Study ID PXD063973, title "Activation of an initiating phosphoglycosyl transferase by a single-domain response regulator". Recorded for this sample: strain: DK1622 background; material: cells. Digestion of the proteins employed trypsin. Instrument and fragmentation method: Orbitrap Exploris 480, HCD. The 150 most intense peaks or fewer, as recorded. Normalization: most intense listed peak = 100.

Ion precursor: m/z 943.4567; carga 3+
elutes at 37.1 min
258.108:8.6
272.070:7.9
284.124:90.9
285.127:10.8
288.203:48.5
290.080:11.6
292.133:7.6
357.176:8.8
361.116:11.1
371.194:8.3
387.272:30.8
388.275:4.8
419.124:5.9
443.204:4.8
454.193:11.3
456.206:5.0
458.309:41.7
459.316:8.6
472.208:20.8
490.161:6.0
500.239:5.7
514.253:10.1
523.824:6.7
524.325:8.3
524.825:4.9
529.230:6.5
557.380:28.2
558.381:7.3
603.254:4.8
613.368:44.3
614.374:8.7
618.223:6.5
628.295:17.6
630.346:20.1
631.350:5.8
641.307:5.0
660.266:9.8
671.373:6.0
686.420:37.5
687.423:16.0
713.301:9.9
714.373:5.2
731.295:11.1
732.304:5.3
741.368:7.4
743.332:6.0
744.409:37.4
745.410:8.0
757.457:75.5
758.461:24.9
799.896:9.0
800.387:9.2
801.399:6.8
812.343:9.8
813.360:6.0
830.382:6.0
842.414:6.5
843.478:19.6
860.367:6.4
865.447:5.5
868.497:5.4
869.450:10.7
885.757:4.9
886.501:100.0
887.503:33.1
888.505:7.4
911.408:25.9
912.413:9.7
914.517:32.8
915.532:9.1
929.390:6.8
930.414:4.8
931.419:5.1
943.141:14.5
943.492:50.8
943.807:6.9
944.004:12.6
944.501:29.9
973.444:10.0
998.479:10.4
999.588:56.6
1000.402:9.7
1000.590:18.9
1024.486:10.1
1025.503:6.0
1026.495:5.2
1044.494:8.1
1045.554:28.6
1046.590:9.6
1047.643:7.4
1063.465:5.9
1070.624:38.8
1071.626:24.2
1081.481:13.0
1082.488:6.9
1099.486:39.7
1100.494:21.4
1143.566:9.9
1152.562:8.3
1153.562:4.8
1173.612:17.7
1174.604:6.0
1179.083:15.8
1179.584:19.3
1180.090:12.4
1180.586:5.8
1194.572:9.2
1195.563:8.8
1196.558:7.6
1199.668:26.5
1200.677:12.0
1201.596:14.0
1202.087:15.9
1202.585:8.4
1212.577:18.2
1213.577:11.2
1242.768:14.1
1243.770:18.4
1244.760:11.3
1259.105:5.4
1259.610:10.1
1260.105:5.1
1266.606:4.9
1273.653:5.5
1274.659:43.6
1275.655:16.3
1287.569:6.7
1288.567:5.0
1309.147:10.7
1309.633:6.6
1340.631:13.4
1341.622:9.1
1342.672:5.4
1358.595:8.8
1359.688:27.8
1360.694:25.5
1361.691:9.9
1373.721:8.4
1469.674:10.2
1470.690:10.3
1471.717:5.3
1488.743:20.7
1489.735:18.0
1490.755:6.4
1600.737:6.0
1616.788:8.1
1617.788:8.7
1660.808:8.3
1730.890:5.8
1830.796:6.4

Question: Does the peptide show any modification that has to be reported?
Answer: Yes. To be listed: carbamidomethylation on C16.

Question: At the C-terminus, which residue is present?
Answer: R (arginine).

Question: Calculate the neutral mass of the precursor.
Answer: 2827.348 Da, calculated as (m/z − 1.00728) × 3.

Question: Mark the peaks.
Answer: 288.203 [y2 +LR], 387.272 [y3 +V], 458.309 [y4 +A], 557.380 [y5 +V], 686.420 [y6 +E], 757.457 [y7 +A], 886.501 [y8 +E], 999.588 [y9 +L], 1070.624 [y10 +A], 1199.668 [y11 +E], 1359.688 [y12 +C[+57.0215]], 1488.743 [y13 +E], 1616.788 [y14 +Q], 865.447 [y15++ +L], 1179.083 [y22++], 357.176 [b4], 472.208 [b5 +D], 713.301 [b8 +PGS], 929.390 [b10 +SE], 1000.402 [b11 +A], 1099.486 [b12 +V], 1212.577 [b13 +L], 1340.631 [b14 +Q], 1469.674 [b15 +E], 868.497 [y8-H2O], 1342.672 [y12-NH3], 1471.717 [y13-NH3], 799.896 [y14-H2O++], 800.387 [y14-NH3++], 454.193 [b5-H2O], 1081.481 [b12-H2O], 1194.572 [b13-H2O], 258.108 [QE internal], 272.070 [EC[+57.0215]-H2O internal], 284.124 [PAD internal], 290.080 [EC[+57.0215] internal], 361.116 [C[+57.0215]EA internal], 371.194 [LQE internal], 419.124 [EC[+57.0215]E internal], 490.161 [EC[+57.0215]EA internal], 529.230 [PGSSEA internal], 285.127 [PAD internal iso1], 388.275 [y3 iso1], 459.316 [y4 iso1], 558.381 [y5 iso1], 687.423 [y6 iso1], 758.461 [y7 iso1], 887.503 [y8 iso1], 888.505 [y8 iso2], 1000.590 [y9 iso1], 1071.626 [y10 iso1], 1082.488 [b12-H2O iso1], 1100.494 [b12 iso1], 1179.584 [y22++ iso1], 1180.090 [y22++ iso2], 1180.586 [y22++ iso3], 1200.677 [y11 iso1], 1213.577 [b13 iso1], 1360.694 [y12 iso1], 1361.691 [y12 iso2], 1470.690 [b15 iso1], 1489.735 [y13 iso1], 1617.788 [y14 iso1]

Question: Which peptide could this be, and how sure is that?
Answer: STPADPGSSEAVLQEC[+57.0215]EALEAEVAVLR
Probability: 0.99

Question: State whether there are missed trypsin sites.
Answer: Missed sites: 0.

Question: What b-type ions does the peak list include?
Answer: b4, b5, b8, b10, b11, b12, b13, b14 and b15.

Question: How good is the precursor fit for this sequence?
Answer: Referenced to the computed m/z of 943.4588, the error is -2.2 ppm.